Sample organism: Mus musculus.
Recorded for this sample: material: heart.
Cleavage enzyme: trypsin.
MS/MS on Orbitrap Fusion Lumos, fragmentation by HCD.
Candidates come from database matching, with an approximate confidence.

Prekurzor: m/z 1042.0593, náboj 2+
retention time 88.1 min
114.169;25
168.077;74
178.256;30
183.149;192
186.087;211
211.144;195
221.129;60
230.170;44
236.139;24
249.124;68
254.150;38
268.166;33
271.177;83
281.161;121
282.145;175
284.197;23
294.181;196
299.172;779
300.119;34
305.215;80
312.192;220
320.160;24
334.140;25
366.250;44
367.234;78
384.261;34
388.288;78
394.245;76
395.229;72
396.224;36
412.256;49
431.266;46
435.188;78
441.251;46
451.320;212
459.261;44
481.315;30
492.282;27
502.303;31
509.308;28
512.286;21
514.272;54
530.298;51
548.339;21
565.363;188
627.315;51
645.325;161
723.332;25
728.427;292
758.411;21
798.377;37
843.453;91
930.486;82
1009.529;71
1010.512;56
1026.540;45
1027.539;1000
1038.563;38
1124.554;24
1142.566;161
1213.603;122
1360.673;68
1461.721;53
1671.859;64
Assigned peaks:
mz,ion
451.320,y1 +K(+304.21)
565.363,y2 +N
728.427,y3 +Y
843.453,y4 +D
930.486,y5 +S
1027.539,y6 +P
1142.566,y7 +D
1213.603,y8 +A
1360.673,y9 +F
1461.721,y10 +T
1671.859,y12 +PL
186.087,b2 +QG
299.172,b3 +L
412.256,b4 +L
509.308,b5 +P
548.339,y2-NH3
1009.529,y6-H2O
1010.512,y6-NH3
1124.554,y7-H2O
168.077,b2-H2O
281.161,b3-H2O
282.145,b3-NH3
394.245,b4-H2O
395.229,b4-NH3
492.282,b5-NH3
1038.563,b10-H2O
271.177,a3
384.261,a4
481.315,a5
183.149,internal-LP-CO
211.144,internal-LP
221.129,internal-TF-CO
249.124,internal-TF
284.197,internal-GLL
294.181,internal-PLT-H2O
300.119,internal-DPS
312.192,internal-PLT
320.160,internal-TFA
334.140,internal-FAD
435.188,internal-TFAD
459.261,internal-PLTF
530.298,internal-PLTFA
645.325,internal-PLTFAD
305.215,intact tag
Call: QGLLPLTFADPSDYNK(+304.21)
Posterior probability: 0.99
Modifications: a TMTpro tag on K16; From protein: Aconitate hydratase, mitochondrial (Aco2, Q99KI0); Taxon: Mus musculus; Precursor neutral mass: 2082.104 Da